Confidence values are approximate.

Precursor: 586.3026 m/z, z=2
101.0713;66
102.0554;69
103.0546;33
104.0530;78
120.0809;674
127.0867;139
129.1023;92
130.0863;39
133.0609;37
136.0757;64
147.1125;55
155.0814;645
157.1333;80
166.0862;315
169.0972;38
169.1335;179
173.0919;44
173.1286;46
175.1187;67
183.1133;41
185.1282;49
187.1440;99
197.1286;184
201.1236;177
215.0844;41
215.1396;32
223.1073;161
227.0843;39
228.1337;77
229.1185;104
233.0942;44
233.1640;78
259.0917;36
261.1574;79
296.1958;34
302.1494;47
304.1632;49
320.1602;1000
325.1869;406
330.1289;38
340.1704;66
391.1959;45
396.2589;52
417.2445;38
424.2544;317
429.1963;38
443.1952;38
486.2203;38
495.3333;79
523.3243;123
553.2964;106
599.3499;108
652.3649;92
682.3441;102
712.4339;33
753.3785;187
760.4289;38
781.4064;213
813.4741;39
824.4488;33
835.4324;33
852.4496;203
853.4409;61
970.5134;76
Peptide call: VPVQVEEAPGF (very high)
Calculated mass: 1170.5921 Da
Error: -1.2 ppm
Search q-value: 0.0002
Precursor neutral mass: 1170.591 Da
Residues whose order the peaks leave open: V1-P2
Fragment annotation: {"101.07": "imm. Q", "102.06": "imm. E", "120.08": "imm. F", "127.09": "int. PG-CO", "155.08": "int. PG", "166.09": "y1", "169.10": "int. AP", "169.13": "a2", "197.13": "b2", "201.12": "int. VE-CO", "223.11": "y2", "228.13": "int. VQ", "229.12": "int. VE", "259.09": "int. EE", "296.20": "b3", "302.15": "y3-H2O", "320.16": "y3", "325.19": "int. PVQ", "330.13": "int. EEA", "391.20": "y4", "396.26": "a4", "424.25": "b4", "429.20": "int. VEEA", "486.22": "int. QVEE", "523.32": "b5", "553.30": "int. PVQVE", "652.36": "b6", "682.34": "int. PVQVEE", "781.41": "b7", "824.45": "a8", "852.45": "b8"}

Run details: The sample was digested using trypsin. Instrument: Q Exactive HF (fragmentation by HCD).